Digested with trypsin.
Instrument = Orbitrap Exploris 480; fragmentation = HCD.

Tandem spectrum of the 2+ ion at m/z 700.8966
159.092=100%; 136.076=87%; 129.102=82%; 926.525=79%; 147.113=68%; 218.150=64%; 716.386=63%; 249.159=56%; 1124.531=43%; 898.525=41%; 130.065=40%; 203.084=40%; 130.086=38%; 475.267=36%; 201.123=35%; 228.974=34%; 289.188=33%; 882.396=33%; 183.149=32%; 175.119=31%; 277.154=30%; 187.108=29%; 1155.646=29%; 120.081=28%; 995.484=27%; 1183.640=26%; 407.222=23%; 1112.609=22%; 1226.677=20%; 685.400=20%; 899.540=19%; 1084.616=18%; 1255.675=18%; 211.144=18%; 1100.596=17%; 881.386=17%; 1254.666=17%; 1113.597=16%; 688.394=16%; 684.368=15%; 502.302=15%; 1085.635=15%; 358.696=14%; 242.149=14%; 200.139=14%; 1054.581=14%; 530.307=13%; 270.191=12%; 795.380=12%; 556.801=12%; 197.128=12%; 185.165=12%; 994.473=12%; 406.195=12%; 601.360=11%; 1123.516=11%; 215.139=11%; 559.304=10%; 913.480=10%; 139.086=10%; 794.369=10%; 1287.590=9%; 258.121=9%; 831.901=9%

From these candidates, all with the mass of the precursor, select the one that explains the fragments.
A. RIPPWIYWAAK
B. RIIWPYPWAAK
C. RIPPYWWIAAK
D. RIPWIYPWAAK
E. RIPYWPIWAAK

E: RIPYWPIWAAK. Matched b and y ions per candidate: 10 for A, 10 for B, 9 for C, 10 for D and 15 for E.

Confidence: almost certain
Identified fragments:
159.092  W immonium
136.076  Y immonium
129.102  y1-H2O
926.525  b7
147.113  y1
218.150  y2
716.386  b5
898.525  a7
130.086  y1-NH3
475.267  y4
201.123  y2-NH3
289.188  y3
183.149  int IP-CO
1155.646  a9
1183.640  b9
407.222  b6++
1112.609  b8
1226.677  a10
685.400  y6
1255.675  b10 isotope
211.144  int IP
1254.666  b10
688.394  a5
358.696  b5++
200.139  y2-H2O
530.307  b4
270.191  b2
556.801  b8++
258.121  int WA